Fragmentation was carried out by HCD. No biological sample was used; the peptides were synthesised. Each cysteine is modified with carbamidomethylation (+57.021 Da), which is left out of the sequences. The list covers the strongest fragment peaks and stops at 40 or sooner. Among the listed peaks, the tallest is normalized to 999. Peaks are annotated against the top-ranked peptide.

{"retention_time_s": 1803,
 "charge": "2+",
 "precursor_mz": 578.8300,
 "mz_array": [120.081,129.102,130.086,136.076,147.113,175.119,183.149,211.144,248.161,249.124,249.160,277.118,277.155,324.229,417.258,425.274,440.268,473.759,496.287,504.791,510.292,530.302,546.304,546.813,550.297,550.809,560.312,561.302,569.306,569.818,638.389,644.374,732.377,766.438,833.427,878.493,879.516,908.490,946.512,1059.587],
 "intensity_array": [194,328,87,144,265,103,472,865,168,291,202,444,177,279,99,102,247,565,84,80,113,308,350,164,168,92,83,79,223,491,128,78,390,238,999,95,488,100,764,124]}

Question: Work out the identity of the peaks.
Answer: y1 175.119 | a2 183.149 | b2 211.144 | b3 324.229 | y3 417.258 | b4 425.274 | y7(2+) 473.759 | y8(2+) 530.302 | y4 546.304 | p-18(2+) 569.818 | y5 732.377 | y6 833.427 | y7 946.512 | y8 1059.587

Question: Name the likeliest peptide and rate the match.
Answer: {"PLITWEKNR": "90%"}

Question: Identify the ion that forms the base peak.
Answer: The annotation at m/z 833.427 is y6, which stands for the last 6 residues (TWEKNR), charge 1+.

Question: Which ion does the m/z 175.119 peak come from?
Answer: The peak at m/z 175.119 belongs to y1, i.e. the last residue (R), charge 1+.

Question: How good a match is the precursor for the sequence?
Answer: With a calculated m/z of 578.8273, the error comes to +4.7 ppm.

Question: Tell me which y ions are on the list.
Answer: y1, y3, y4, y5, y6, y7 and y8.